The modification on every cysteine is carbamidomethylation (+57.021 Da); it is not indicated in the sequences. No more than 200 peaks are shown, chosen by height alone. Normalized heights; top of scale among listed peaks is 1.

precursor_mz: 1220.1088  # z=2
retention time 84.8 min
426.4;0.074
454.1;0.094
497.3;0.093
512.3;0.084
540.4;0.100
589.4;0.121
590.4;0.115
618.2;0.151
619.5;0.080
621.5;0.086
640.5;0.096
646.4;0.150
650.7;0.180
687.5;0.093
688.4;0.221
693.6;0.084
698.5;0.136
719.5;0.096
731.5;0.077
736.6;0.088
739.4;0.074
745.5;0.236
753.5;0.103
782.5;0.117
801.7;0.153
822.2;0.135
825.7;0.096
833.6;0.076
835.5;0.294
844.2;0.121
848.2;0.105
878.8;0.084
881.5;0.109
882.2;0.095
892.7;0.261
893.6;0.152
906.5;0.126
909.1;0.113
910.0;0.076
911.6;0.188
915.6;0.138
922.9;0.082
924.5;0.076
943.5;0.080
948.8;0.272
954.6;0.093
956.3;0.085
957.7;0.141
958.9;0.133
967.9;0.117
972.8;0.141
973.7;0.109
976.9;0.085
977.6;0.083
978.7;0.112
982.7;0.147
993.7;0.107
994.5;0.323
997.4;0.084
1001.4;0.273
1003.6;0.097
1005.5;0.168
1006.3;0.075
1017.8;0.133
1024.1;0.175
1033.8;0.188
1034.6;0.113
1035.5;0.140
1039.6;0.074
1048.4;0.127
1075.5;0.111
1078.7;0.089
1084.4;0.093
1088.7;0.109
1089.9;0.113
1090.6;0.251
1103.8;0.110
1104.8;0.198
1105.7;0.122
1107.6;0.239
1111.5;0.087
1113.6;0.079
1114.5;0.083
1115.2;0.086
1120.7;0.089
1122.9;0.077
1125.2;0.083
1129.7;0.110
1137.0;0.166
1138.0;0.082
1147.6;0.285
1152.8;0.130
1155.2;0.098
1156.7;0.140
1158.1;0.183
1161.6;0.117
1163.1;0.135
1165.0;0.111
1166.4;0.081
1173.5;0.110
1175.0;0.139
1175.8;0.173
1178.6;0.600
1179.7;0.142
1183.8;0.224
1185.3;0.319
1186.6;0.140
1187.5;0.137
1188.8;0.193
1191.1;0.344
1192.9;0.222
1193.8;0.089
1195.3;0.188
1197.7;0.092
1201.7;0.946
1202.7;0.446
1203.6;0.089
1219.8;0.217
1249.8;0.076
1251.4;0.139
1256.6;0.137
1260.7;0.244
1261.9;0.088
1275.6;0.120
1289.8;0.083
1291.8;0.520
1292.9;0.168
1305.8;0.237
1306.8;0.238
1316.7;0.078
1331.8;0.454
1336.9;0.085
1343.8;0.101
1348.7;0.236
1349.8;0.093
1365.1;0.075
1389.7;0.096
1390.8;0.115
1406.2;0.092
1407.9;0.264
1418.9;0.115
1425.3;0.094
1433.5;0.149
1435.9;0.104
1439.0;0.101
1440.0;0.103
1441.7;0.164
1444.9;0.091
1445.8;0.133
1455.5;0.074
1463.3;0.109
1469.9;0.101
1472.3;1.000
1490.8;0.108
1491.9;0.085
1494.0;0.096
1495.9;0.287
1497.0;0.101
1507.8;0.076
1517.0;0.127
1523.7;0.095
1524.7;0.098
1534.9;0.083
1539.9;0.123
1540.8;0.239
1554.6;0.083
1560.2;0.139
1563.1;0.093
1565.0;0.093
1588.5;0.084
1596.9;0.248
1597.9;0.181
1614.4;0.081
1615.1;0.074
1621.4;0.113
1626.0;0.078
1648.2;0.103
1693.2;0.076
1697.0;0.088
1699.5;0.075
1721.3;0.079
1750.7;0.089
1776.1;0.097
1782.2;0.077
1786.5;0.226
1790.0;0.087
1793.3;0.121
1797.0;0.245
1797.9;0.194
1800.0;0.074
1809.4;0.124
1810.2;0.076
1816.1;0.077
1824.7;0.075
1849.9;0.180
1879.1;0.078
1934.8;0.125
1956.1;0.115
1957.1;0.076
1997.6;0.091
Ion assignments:
y18^2+ 978.7
y9 994.5
b10 1034.6
y10 1107.6
b11 1147.6
y11-NH3 1161.6
y11 1178.6
y11 isotope 1179.7
b12 1260.7
b12 isotope 1261.9
y12 1291.8
y12 isotope 1292.9
b13 1331.8
b14 1444.9
Best match: LAQAVMYGAEIIAIDGNFDDALK picked at isotope +1
Conf.: 0.70

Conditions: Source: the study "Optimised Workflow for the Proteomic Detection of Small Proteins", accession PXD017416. Source organism: Bacillus subtilis subsp. subtilis str. 168. Sample conditions: strain: 168 trp+; material: cells (intracellular proteins); extract: Lys-C digest; method: LTQ Orbitrap Elite, CID. Fragmentation was carried out by CID. The fragment scans are low resolution (about ±0.5 m/z).